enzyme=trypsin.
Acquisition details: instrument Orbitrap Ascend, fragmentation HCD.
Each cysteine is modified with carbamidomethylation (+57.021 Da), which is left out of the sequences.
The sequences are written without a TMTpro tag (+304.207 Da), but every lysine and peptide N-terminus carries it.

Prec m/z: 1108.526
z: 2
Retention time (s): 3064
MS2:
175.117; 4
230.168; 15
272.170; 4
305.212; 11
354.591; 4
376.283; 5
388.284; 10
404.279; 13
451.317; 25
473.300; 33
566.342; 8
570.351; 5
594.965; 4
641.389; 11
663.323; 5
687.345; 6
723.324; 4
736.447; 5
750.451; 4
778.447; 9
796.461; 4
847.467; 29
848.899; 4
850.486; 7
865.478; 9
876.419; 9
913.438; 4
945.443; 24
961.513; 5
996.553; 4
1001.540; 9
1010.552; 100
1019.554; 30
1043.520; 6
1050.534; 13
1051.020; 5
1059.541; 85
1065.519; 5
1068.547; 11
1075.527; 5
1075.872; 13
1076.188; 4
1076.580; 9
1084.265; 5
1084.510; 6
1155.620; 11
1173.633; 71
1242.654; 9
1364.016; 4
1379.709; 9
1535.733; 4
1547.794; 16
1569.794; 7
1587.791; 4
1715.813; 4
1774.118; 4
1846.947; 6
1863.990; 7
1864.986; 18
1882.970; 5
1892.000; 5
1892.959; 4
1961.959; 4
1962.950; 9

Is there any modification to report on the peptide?
Yes: phosphorylation on S2 and phosphorylation on S6.

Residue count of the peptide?
It contains 14 residues.

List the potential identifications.
VS[Phospho]PAHS[Phospho]PPENGLDK [0.99]

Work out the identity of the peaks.
305.212 [whole tag] | 376.283 [a1] | 404.279 [b1] | 451.317 [y1] | 473.300 [b2-H3PO4] | 566.342 [y2] | 570.351 [b3-H3PO4] | 641.389 [b4-H3PO4] | 736.447 [y4] | 778.447 [b5-H3PO4] | 850.486 [y5] | 876.419 [b5] | 945.443 [b6-H3PO4] | 961.513 [y6-H2O] | 1059.541 [p-H3PO4++] | 1076.580 [y7] | 1155.620 [y8-H2O] | 1173.633 [y8] | 1242.654 [y9-H3PO4] | 1379.709 [y10-H3PO4] | 1547.794 [y12-H3PO4]

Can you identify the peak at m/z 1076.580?
At m/z 1076.580 the ion is y7, which denotes the last 7 residues (PENGLDK), charge 1+.

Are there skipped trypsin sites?
There are none.

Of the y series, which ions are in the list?
y1, y2, y4, y5, y7 and y8.

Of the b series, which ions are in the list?
b1 and b5.